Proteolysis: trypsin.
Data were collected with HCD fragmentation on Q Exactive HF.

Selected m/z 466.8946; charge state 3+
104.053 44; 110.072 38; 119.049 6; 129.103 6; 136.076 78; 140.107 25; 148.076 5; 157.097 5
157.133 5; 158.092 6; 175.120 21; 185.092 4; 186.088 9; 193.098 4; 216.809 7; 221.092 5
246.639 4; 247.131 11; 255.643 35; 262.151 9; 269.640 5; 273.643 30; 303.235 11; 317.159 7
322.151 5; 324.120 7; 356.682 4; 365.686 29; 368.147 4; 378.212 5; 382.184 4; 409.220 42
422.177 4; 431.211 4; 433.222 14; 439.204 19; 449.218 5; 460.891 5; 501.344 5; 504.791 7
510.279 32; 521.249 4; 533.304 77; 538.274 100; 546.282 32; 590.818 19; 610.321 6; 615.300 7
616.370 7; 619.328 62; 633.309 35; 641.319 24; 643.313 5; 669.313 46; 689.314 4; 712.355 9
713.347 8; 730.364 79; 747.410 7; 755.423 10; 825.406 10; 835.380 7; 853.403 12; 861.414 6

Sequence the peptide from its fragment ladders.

The precursor ion at m/z 466.8946 carries charge 3+, so its neutral mass is 1397.662 Da.

y ions: C-terminus first, starting mass water plus a proton (19.018):
y1 175.120: +156.102 = R
y2 262.151: +87.031 = S
y3 409.220: +147.069 = F
y4 546.282: +137.062 = H
y5 633.309: +87.027 = S
y6 730.364: +97.055 = P
y7 861.414: +131.050 = M
Subtracting the last y ion from MH+: 537.26 = a gap, left open

The b ladder begins at 1.007 (a proton) and is read from the N-terminus:
b(n) 382.184: +381.177 = a gap, left open
b(n) 439.204: +57.020 = G
b(n) 538.274: +99.070 = V
b(n) 669.313: +131.039 = M
b(n) 853.403: +184.090 = possibly P + S

Combined: [gap 381.177]GVMPSHFSR. These steps give only the mass of each gap.

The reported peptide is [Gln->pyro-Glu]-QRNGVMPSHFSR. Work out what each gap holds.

381.177: [Gln->pyro-Glu]-QRN, 381.176 by calculation
Total: 1397.662 Da calculated, 1397.662 Da from the precursor.

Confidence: almost certain, 99%
Labelled peaks: {"104.05": "imm. M", "110.07": "imm. H", "129.10": "GV-CO internal", "157.10": "GV internal", "158.09": "y1-NH3", "175.12": "y1", "185.09": "PS internal", "262.15": "y2", "269.64": "b5++", "273.64": "y4++", "317.16": "y5++", "322.15": "PSH internal", "356.68": "y6-H2O++", "365.69": "y6++", "382.18": "b3", "409.22": "y3", "422.18": "b4-NH3", "431.21": "y7++", "439.20": "b4", "460.89": "parent-H2O+++", "510.28": "a5", "521.25": "b5-NH3", "538.27": "b5", "546.28": "y4", "615.30": "y5-H2O", "633.31": "y5", "641.32": "a6", "669.31": "b6", "712.36": "y6-H2O", "713.35": "y6-NH3", "730.36": "y6", "825.41": "a8", "835.38": "b8-H2O", "853.40": "b8", "861.41": "y7"}